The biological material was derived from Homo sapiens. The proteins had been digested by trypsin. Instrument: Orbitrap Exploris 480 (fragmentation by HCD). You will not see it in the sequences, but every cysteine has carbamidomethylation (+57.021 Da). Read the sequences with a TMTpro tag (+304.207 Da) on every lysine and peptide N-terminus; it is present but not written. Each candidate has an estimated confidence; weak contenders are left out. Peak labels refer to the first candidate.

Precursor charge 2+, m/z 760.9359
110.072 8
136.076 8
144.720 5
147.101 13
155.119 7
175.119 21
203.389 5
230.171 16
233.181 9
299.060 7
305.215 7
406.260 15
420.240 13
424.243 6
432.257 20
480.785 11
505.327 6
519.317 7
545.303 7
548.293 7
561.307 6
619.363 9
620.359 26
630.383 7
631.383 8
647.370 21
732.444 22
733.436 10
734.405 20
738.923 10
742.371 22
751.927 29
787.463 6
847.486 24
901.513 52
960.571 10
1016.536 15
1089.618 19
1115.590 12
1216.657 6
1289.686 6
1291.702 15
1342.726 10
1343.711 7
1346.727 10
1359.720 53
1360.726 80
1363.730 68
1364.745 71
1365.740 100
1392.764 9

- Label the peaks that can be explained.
  y1 at 175.119, y4 at 432.257, y5 at 561.307, y7 at 787.463, y8 at 901.513, y9 at 1016.536, y10 at 1115.590, b1 at 406.260, b2 at 505.327, b3 at 620.359, b4 at 734.405, b5 at 847.486, b6 at 960.571, b7 at 1089.618, b10 at 1346.727, parent-H2O 2+ at 751.927, cleaved tag at 305.215

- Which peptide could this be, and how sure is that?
  TVDNLLEVSAR
Probability: 99%

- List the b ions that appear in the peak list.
  b1, b2, b3, b4, b5, b6, b7 and b10.

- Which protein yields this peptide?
  Heat shock protein beta-2 (HSPB2, Q16082), residues 92 to 102.

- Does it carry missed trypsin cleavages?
  Zero missed sites.